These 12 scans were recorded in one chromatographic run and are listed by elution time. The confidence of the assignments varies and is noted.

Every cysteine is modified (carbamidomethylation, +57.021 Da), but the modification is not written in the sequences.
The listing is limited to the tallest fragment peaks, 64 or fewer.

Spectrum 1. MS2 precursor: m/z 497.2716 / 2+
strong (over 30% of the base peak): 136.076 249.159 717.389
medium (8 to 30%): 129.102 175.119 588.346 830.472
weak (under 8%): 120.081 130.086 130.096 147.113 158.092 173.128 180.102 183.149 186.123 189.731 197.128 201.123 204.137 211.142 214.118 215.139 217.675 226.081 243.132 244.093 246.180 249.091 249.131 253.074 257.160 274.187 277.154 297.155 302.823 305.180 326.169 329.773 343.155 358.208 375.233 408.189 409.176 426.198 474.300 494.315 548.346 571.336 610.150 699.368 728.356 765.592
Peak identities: 136.076: immonium Y, 158.092: y1-NH3, 173.128: int. VT-CO, 175.119: y1, 186.123: int. NV-CO, 201.123: int. VT, 214.118: int. NV, 215.139: int. LE-CO, 226.081: int. EN-H2O, 243.132: int. LE, 244.093: int. EN, 249.159: a2, 257.160: y2-NH3, 274.187: y2, 277.154: b2, 358.208: y3-NH3, 375.233: y3, 474.300: y4, 588.346: y5, 717.389: y6, 830.472: y7
Best match: YLENVTVR
ID confidence: near certain

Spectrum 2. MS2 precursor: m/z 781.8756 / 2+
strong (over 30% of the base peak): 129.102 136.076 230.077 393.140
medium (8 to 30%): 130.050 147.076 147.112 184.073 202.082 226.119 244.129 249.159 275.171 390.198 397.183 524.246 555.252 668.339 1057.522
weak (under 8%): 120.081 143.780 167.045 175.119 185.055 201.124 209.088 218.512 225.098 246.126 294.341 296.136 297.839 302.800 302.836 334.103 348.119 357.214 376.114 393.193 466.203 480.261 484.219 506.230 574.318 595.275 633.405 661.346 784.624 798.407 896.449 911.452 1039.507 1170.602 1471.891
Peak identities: 130.050: y1-NH3, 136.076: immonium Y, 147.076: y1, 201.124: int. LS, 202.082: a2, 225.098: int. HS, 230.077: b2, 244.129: int. DK, 275.171: y2, 296.136: int. AHS, 357.214: int. IDK, 376.114: b3-NH3, 390.198: y3, 393.140: b3, 397.183: int. STAH, 506.230: b4, 574.318: y5, 661.346: y6, 798.407: y7, 1039.507: y10-H2O, 1057.522: y10, 1170.602: y11
Best match: NDYLSTAHSAIDKQ
ID confidence: near certain

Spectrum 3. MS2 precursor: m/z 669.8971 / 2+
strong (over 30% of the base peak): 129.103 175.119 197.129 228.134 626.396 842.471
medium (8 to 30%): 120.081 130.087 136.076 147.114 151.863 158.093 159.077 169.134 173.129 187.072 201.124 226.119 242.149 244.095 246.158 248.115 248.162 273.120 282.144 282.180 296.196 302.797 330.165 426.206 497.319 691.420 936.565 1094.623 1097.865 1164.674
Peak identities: 158.093: y1-NH3, 175.119: y1, 228.134: b2, 273.120: y2-NH3, 282.180: int. PLA, 497.319: b4, 842.471: y8, 936.565: b9, 1094.623: y10-NH3, 1164.674: b11
Best match: VQIRPLATGIDR
ID confidence: very likely

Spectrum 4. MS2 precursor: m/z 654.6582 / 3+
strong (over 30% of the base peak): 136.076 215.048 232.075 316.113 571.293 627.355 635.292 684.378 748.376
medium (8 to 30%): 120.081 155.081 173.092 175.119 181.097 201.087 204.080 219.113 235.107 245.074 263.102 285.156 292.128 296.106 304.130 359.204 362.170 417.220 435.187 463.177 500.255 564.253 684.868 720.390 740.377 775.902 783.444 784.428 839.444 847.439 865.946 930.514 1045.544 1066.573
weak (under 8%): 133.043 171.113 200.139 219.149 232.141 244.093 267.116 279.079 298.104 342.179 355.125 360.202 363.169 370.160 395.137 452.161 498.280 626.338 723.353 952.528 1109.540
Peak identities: 133.043: immonium C(cam), 136.076: immonium Y, 175.119: y1, 204.080: a2, 232.075: b2, 244.093: int. ADG, 285.156: int. GLN, 342.179: y3-NH3, 359.204: y3, 395.137: b3, 452.161: int. CYQ, 498.280: y4-NH3, 626.338: y5-NH3, 627.355: y11++, 684.868: y12++, 720.390: y13++, 740.377: y6-NH3, 775.902: y14-NH3++, 839.444: y7-NH3, 865.946: y15++, 952.528: y8-NH3, 1066.573: y9-NH3
Best match: ACYQADGLNLVNQRPSR
ID confidence: very likely
Probable co-eluting peptide: AEDFVLAM[Oxidation]GQGR/2 at m/z 655.31, with 201.087: b2, 232.141: y2, 316.113: b3, 417.220: y4, 564.253: y5, 635.292: y6, 748.376: y7, 847.439: y8, 1109.540: y10

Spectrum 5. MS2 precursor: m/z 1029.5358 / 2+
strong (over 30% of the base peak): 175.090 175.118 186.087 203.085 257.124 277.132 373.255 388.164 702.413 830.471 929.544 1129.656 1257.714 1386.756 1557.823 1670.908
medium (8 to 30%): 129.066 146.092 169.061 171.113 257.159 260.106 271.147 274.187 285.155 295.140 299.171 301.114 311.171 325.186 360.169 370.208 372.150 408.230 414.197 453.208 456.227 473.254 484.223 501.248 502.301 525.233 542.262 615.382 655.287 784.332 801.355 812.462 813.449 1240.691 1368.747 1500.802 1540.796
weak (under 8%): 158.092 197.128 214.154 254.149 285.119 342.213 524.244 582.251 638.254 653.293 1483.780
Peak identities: 129.066: int. AG, 158.092: y1-NH3, 171.113: int. LG, 175.090: a2, 175.118: y1, 186.087: int. GQ, 203.085: b2, 257.124: int. AGQ, 257.159: y2-NH3, 260.106: b3, 274.187: y2, 285.155: int. LGN, 299.171: int. GQL, 301.114: int. GNE, 360.169: a4, 370.208: int. AGQL, 372.150: int. NEQ, 373.255: y3, 388.164: b4, 414.197: int. LGNE, 473.254: a5, 484.223: b5-NH3, 501.248: b5, 502.301: y4, 615.382: y5, 655.287: b7-NH3, 702.413: y6, 784.332: b8-NH3, 801.355: b8, 812.462: y7-H2O, 813.449: y7-NH3, 830.471: y7, 929.544: y8, 1129.656: y10, 1240.691: y11-NH3, 1257.714: y11, 1368.747: y12-H2O, 1386.756: y12, 1483.780: y13-NH3, 1500.802: y13, 1540.796: y14-NH3, 1557.823: y14, 1670.908: y15
Best match: MAGQLGNEQVTVQSLEVVR
ID confidence: near certain

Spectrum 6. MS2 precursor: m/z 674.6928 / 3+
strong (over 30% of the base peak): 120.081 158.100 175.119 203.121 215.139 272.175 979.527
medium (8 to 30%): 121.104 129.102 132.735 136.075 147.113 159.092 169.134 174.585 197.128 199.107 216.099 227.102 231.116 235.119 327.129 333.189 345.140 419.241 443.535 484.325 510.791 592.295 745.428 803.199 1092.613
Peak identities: 175.119: y1, 203.121: a2, 231.116: b2, 327.129: int. ENT-H2O, 333.189: y3, 345.140: int. ENT, 745.428: y7, 979.527: y9, 1092.613: y10
Best match: MVENTLLEIPHGLIEASR
ID confidence: very likely

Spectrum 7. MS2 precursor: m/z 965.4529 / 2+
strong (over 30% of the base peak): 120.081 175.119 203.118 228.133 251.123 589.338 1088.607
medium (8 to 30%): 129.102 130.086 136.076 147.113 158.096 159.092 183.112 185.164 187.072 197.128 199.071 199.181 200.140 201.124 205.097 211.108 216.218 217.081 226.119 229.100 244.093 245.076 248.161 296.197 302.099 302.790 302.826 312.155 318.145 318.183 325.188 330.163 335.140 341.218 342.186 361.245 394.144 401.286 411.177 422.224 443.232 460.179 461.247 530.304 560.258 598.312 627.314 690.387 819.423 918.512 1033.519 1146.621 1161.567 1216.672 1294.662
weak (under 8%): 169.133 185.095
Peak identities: 120.081: immonium F, 129.102: y1-H2O, 130.086: y1-NH3, 147.113: y1, 244.093: int. GEG, 248.161: y2, 251.123: a2, 302.099: int. DGE, 318.183: int. GFL, 342.186: int. PML, 361.245: y3, 394.144: b3, 443.232: int. TPML, 589.338: y5, 690.387: y6, 819.423: y7, 1033.519: y9
Best match: FMDGEGFLDVETPMLTK
ID confidence: near certain

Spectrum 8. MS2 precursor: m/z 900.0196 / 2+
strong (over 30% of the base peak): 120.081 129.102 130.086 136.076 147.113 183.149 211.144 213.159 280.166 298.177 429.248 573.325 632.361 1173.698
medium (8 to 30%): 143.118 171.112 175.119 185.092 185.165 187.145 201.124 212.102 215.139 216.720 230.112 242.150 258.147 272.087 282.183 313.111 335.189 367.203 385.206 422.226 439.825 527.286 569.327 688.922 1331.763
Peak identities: 120.081: immonium F, 129.102: y1-H2O, 130.086: y1-NH3, 143.118: a2, 147.113: y1, 171.112: b2, 258.147: b3, 280.166: int. SPL-H2O, 282.183: int. APL, 298.177: int. SPL, 335.189: y3, 385.206: int. SPLS, 422.226: y4, 429.248: int. APLF, 632.361: y6, 1173.698: y11, 1331.763: y13
Best match: AVSPLSAPLFALPISSTK
ID confidence: very likely

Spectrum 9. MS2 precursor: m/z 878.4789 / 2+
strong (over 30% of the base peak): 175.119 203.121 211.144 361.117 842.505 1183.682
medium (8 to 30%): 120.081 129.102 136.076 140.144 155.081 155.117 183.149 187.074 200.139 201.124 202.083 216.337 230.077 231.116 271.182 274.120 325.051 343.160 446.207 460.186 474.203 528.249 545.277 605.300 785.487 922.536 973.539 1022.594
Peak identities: 175.119: y1, 203.121: a2, 231.116: b2, 343.160: int. DNL, 361.117: int. MDN, 460.186: b4, 474.203: int. MDNL, 842.505: y8, 973.539: y9, 1183.682: y11
Best match: VMDNLPLMPGLTSLVR
ID confidence: very likely

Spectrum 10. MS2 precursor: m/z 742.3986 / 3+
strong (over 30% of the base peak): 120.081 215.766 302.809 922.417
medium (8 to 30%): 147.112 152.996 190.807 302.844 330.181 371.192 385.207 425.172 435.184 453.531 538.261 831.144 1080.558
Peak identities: 120.081: immonium F, 147.112: y1, 425.172: b4, 538.261: b5, 922.417: b9
Best match: DTHALSEPAFISVLEVLAANK
ID confidence: toss-up

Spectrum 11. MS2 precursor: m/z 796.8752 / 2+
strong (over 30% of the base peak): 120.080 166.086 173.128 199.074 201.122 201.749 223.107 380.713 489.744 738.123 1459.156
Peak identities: 120.080: immonium F, 166.086: y1, 223.107: y2
Best match: NQDQVDDLLESLGF
ID confidence: toss-up

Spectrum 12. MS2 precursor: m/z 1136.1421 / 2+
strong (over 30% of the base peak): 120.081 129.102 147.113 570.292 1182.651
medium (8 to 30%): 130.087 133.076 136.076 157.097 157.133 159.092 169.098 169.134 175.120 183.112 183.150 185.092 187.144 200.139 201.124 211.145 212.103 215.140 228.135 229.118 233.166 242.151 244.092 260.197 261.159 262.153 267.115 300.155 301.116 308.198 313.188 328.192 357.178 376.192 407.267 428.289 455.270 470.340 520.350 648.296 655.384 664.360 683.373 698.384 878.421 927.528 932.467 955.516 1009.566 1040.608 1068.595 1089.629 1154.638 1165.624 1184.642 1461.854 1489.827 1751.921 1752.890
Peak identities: 120.081: immonium F, 129.102: y1-H2O, 130.087: y1-NH3, 147.113: y1, 260.197: y2, 300.155: int. GIE, 308.198: int. PPI, 407.267: y3, 520.350: y4, 570.292: int. PPIFD, 683.373: int. PPIFDL, 698.384: b6, 927.528: a9, 955.516: b9, 1040.608: a10, 1068.595: b10, 1089.629: y9, 1165.624: b11-NH3, 1182.651: b11, 1461.854: a14, 1489.827: b14, 1751.921: b16
Best match: RLGIEEGTVLNPPIFDLFLK
ID confidence: very likely

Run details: The study's record names Candida albicans and Proteus mirabilis HI4320. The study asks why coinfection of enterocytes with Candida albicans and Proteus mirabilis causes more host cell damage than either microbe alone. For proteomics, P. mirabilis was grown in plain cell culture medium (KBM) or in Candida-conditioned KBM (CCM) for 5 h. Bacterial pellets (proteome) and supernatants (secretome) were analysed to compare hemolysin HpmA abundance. Sample details: strain: HI4320; medium: KBM cell culture medium; treatment: none (unconditioned medium); time: 5 h. Protease for the digest: trypsin. Instrument | Q Exactive HF.